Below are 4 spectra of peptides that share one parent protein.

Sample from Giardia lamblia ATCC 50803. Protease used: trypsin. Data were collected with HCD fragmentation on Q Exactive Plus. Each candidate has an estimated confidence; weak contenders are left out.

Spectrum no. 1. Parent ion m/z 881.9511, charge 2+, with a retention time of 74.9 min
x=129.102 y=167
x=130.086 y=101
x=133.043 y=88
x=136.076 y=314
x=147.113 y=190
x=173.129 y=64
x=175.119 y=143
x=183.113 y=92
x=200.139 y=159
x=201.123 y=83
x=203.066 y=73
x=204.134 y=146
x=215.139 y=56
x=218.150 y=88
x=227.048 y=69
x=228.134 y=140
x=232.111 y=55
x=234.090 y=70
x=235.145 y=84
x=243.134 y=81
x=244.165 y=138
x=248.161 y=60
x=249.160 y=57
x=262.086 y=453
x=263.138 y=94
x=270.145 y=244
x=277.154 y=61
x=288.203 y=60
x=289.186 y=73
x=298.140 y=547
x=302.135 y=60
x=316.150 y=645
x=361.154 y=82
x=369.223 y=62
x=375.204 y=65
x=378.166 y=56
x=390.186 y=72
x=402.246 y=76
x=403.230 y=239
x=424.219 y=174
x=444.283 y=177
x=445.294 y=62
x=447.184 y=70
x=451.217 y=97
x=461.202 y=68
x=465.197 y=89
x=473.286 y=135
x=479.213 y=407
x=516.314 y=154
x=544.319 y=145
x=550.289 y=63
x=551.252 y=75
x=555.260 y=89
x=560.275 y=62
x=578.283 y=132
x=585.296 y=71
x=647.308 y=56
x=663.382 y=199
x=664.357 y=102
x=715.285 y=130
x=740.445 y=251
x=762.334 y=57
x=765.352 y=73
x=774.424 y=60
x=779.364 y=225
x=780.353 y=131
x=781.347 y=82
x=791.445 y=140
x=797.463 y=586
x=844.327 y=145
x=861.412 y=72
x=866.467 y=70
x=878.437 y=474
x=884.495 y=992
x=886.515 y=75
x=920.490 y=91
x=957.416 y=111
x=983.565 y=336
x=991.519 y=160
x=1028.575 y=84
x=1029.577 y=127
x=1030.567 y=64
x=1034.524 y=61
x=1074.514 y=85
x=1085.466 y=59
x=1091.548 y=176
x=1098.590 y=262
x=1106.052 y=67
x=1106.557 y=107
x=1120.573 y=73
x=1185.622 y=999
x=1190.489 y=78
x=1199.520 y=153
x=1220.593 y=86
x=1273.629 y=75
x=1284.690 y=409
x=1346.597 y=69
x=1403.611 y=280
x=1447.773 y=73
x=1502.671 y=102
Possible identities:
- DSLYVSDVSGPVAANIR - very high, 99%
Labelled peaks:
* 136.08 = imm. Y
* 173.13 = int. SL-CO
* 175.12 = y1
* 183.11 = int. SL-H2O
* 200.14 = int. NI-CO
* 201.12 = int. SL
* 203.07 = b2
* 228.13 = int. NI
* 235.15 = int. YV-CO
* 249.16 = int. LY-CO
* 263.14 = int. YV
* 277.15 = int. LY
* 288.20 = y2
* 298.14 = b3-H2O
* 302.14 = int. VSD
* 316.15 = b3
* 402.25 = y3
* 451.22 = a4
* 461.20 = b4-H2O
* 465.20 = int. YVSD
* 473.29 = y4
* 479.21 = b4
* 544.32 = y5
* 550.29 = a5
* 560.28 = b5-H2O
* 578.28 = b5
* 647.31 = b6-H2O
* 740.45 = y7
* 762.33 = b7-H2O
* 797.46 = y8
* 884.50 = y9
* 983.57 = y10
* 1098.59 = y11
* 1185.62 = y12
* 1284.69 = y13

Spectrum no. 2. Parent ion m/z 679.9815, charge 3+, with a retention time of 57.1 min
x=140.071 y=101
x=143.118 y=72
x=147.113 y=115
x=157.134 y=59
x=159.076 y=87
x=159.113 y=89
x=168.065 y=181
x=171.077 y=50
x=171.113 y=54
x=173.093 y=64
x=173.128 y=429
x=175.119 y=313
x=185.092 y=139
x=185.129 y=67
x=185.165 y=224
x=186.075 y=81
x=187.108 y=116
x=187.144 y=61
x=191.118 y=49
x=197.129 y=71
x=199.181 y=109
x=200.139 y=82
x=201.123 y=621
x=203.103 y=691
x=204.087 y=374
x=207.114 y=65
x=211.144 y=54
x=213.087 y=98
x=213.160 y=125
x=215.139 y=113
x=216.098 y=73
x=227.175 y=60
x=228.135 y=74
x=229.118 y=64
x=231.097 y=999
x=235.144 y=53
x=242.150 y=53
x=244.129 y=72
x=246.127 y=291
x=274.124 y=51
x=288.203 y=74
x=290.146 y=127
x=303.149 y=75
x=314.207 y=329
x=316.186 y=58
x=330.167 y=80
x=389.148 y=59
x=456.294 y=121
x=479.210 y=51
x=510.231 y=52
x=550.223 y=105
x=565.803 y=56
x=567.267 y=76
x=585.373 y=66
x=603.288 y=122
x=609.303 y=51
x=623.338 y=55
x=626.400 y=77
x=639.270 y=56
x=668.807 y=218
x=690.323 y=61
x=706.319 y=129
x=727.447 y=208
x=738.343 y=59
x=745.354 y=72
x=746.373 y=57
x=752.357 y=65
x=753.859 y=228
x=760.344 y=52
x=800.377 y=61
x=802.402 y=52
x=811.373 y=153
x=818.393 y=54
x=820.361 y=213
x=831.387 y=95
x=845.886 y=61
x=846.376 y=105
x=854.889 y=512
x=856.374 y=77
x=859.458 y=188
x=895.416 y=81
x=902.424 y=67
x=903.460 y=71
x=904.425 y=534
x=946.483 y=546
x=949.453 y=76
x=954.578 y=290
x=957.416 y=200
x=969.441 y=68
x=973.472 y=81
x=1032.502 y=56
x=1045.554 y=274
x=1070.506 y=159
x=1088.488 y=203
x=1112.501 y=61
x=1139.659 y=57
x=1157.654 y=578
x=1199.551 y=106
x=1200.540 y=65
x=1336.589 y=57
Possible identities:
- TEVSDGLHELHNGVMEDR - very high, 99%
Labelled peaks:
* 175.12 = y1
* 203.10 = a2
* 213.09 = b2-H2O
* 231.10 = b2
* 290.15 = y2
* 330.17 = b3
* 479.21 = y8++
* 550.22 = y4
* 603.29 = y16+++
* 668.81 = y11++
* 706.32 = y6
* 753.86 = y13++
* 811.37 = y14++
* 820.36 = y7
* 845.89 = y15-H2O++
* 846.38 = y15-NH3++
* 854.89 = y15++
* 895.42 = y16-H2O++
* 904.43 = y16++
* 957.42 = y8
* 1070.51 = y9
* 1199.55 = y10

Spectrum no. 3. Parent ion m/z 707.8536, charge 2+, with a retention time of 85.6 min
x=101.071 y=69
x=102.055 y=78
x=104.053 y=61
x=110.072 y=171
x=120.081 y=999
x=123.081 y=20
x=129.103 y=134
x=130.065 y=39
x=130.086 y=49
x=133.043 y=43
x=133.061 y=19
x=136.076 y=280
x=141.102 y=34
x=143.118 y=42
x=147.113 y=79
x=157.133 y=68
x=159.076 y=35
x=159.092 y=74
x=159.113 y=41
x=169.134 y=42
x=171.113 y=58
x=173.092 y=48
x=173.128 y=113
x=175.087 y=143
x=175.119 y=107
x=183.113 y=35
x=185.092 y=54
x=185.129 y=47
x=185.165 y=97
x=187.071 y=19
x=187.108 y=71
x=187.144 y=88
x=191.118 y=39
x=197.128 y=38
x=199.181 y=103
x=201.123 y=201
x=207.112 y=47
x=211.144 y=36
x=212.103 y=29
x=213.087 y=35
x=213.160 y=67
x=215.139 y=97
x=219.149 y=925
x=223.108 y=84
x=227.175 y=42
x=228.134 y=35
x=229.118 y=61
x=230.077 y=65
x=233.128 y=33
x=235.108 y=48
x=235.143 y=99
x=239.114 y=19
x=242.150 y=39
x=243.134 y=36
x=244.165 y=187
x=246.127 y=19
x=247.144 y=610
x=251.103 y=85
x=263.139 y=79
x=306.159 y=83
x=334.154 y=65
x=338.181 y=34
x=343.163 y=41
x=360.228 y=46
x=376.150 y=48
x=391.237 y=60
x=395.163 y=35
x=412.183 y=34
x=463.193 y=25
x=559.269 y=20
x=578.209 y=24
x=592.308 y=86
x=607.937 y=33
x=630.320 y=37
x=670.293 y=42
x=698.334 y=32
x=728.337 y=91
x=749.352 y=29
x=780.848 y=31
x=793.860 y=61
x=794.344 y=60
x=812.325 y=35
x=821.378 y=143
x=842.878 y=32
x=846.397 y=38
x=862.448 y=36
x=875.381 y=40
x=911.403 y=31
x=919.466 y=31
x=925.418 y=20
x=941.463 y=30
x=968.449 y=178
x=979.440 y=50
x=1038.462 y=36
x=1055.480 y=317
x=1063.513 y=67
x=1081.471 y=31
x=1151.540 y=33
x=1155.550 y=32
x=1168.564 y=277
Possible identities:
- FVLSFNDSNFPK - very high, 99%
Labelled peaks:
* 120.08 = imm. F
* 129.10 = y1-H2O
* 130.09 = y1-NH3
* 147.11 = y1
* 173.13 = int. LS-CO
* 183.11 = int. LS-H2O
* 185.17 = int. VL-CO
* 201.12 = int. LS
* 207.11 = int. SF-CO
* 213.16 = int. VL
* 219.15 = a2
* 230.08 = int. ND
* 235.11 = int. SF
* 244.17 = y2
* 247.14 = b2
* 360.23 = b3
* 391.24 = y3
* 592.31 = y5
* 821.38 = y7
* 968.45 = y8
* 1038.46 = y9-NH3
* 1055.48 = y9
* 1151.54 = y10-NH3
* 1168.56 = y10

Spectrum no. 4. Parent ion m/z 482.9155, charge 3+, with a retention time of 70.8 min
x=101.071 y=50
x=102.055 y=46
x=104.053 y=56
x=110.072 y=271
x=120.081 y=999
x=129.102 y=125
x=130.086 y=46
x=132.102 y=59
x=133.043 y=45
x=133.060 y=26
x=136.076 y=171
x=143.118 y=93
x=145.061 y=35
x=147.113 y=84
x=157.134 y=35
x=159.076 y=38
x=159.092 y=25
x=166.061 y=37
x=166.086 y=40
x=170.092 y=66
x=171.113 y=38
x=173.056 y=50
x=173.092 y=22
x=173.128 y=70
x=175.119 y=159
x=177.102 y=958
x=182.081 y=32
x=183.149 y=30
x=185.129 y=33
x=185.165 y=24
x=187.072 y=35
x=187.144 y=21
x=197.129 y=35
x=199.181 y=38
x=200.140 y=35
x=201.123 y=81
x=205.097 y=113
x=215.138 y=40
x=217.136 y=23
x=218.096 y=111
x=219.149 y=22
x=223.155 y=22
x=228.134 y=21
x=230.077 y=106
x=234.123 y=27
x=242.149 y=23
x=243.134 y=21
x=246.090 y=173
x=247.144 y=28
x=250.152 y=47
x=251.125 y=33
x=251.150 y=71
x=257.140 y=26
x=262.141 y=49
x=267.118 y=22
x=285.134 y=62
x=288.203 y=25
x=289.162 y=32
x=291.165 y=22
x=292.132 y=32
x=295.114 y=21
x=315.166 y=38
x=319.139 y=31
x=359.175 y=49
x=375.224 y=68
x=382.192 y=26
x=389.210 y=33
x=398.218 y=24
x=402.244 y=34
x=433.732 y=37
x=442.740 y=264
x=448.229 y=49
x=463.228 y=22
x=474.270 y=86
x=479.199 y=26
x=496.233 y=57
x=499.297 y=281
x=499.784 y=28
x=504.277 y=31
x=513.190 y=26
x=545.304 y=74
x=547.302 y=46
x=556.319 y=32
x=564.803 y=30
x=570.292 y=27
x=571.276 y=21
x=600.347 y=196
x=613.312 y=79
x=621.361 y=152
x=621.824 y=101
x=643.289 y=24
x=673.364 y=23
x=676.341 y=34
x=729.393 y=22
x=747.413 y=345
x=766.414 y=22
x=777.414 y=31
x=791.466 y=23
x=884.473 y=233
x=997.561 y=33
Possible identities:
- GFNMIHFTPINR - very high, 99%
Labelled peaks:
* 104.05 = imm. M
* 110.07 = imm. H
* 120.08 = imm. F
* 175.12 = y1
* 177.10 = a2
* 200.14 = int. IN-CO
* 205.10 = b2
* 218.10 = int. NM-CO
* 223.16 = int. IH-CO
* 228.13 = int. IN
* 246.09 = int. NM
* 250.15 = y4++
* 251.15 = int. IH
* 257.14 = int. HF-CO
* 285.13 = int. HF
* 289.16 = y2
* 319.14 = b3
* 359.18 = int. NMI
* 382.19 = int. MIH
* 398.22 = int. IHF
* 402.24 = y3
* 433.73 = y7-H2O++
* 442.74 = y7++
* 496.23 = int. NMIH
* 499.30 = y4
* 564.80 = y9++
* 571.28 = b10-NH3++
* 600.35 = y5
* 613.31 = y10-NH3++
* 621.82 = y10++
* 747.41 = y6
* 884.47 = y7
* 997.56 = y8

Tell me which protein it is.
Amylo-alpha-1,6-glucosidase (GL50803_0010885, A8BPE3, Giardia intestinalis).